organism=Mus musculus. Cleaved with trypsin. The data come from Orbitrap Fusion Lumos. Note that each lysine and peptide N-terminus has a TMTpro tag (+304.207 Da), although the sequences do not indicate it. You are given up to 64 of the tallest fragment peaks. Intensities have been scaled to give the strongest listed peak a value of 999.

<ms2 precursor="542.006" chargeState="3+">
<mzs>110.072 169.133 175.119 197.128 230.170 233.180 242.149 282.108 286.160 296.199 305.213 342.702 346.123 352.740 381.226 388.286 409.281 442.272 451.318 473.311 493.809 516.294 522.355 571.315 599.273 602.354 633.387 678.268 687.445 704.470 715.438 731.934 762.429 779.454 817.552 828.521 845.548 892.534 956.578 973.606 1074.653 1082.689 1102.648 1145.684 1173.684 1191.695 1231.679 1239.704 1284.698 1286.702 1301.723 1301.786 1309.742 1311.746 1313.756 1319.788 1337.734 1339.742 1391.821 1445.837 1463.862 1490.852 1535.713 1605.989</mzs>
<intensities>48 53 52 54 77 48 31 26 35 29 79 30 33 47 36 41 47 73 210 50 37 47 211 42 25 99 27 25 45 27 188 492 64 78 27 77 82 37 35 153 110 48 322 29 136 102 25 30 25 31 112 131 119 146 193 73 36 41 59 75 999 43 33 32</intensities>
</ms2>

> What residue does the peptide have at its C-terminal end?
Lysine (K).

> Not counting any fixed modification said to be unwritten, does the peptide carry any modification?
No, nothing to report.

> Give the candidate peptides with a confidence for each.
- RTGILQEAK - near certain

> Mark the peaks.
y1 451.318; y2 522.355; y4 779.454; y5 892.534; b5 845.548; b6 973.606; b7 1102.648; b8 1173.684; y3-H2O 633.387; y4-NH3 762.429; y4-H2O²⁺ 381.226; y8-H2O 1145.684; b3-NH3 602.354; b4-NH3 715.438; b5-NH3 828.521; b6-NH3 956.578; a5 817.552; a7 1074.653; cleaved tag 305.213

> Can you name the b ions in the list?
b5, b6, b7 and b8.